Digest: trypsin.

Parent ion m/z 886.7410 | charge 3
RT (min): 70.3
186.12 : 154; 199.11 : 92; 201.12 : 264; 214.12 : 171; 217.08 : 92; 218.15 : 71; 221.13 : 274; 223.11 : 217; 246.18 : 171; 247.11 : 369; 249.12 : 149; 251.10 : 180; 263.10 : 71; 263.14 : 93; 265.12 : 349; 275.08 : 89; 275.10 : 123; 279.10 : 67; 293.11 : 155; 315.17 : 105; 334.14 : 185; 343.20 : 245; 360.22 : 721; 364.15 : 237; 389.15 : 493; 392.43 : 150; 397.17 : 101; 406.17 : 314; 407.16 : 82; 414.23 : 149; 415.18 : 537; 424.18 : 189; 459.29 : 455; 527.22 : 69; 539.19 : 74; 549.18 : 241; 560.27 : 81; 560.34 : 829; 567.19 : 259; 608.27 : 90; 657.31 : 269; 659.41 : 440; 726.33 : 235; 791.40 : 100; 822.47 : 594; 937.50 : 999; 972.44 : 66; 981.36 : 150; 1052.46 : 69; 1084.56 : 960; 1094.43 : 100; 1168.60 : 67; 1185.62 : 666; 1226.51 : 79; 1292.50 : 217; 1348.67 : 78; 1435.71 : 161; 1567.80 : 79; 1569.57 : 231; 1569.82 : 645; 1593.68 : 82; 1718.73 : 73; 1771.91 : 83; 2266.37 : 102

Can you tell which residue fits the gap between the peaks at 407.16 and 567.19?
The match is cysteine (C) with carbamidomethylation: gap 160.03, residue mass 160.03.

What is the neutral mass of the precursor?
That works out to 2657.201 Da: (m/z − 1.00728) × 3.

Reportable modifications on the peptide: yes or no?
Yes: carbamidomethylation on C4.

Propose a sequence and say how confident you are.
EYNC[Carbamidomethyl]PTTDLESYTFDYVTVNVK
Match confidence: 90%
Other candidates: none

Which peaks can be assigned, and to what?
186.12 -> int. VN-CO, 199.11 -> int. PT, 201.12 -> int. VT, 214.12 -> int. VN, 217.08 -> int. TD, 221.13 -> int. TF-CO, 223.11 -> int. SY-CO, 246.18 -> y2, 249.12 -> int. TF, 251.10 -> int. SY, 263.10 -> int. FD, 263.14 -> int. YV, 265.12 -> a2, 275.08 -> int. NC[Carbamidomethyl], 275.10 -> b2-H2O, 279.10 -> int. DY, 293.11 -> b2, 315.17 -> int. TVN, 343.20 -> y3-NH3, 360.22 -> y3, 364.15 -> int. TFD, 389.15 -> b3-H2O, 407.16 -> b3, 414.23 -> int. VTVN, 415.18 -> int. PTTD, 459.29 -> y4, 527.22 -> int. YTFD, 539.19 -> a4, 549.18 -> b4-H2O, 560.34 -> y5, 567.19 -> b4, 657.31 -> int. PTTDLE, 659.41 -> y6, 822.47 -> y7, 937.50 -> y8, 981.36 -> b8, 1084.56 -> y9, 1168.60 -> y10-NH3, 1185.62 -> y10, 1292.50 -> b11-H2O, 1348.67 -> y11, 1435.71 -> y12

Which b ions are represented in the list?
b2, b3, b4 and b8.

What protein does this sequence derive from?
200-kDa GPI-anchored surface glycoprotein (A0A3Q0KCT5), residues 290 to 311 (other genes whose proteins hold it: 1).

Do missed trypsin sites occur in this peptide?
None present.

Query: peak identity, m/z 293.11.
The ion observed at m/z 293.11 is b2. It represents the first 2 residues (EY), charge 1+.